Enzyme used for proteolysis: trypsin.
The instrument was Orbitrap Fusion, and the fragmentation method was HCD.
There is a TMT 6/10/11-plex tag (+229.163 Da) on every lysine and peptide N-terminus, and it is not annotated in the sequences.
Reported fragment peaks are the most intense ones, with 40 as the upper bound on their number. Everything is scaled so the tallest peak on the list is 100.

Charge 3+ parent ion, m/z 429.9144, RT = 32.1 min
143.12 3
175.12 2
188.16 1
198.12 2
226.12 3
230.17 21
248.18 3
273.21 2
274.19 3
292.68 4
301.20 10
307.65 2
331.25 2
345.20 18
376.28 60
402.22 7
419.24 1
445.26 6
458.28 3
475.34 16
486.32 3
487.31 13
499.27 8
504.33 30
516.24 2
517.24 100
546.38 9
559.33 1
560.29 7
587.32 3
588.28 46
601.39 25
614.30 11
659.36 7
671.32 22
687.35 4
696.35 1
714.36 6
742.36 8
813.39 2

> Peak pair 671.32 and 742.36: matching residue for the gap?
They sit 71.04 apart, and that matches alanine (A) (residue mass 71.04).

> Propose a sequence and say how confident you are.
DPGDGAAVK (prob. 0.99)

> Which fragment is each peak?
- 230.17: cleaved tag
- 345.20: b1
- 376.28: y1
- 475.34: y2
- 499.27: b3
- 546.38: y3
- 614.30: b4
- 671.32: b5
- 714.36: a6
- 742.36: b6
- 813.39: b7

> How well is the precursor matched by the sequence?
That is an error of -1.7 ppm, since the calculated m/z is 429.9151.

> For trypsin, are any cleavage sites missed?
No site was missed.

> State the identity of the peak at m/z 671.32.
The ion b5 gives the peak at m/z 671.32; it corresponds to the first 5 residues (DPGDG), charge 1+.

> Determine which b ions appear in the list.
b1, b3, b4, b5, b6 and b7.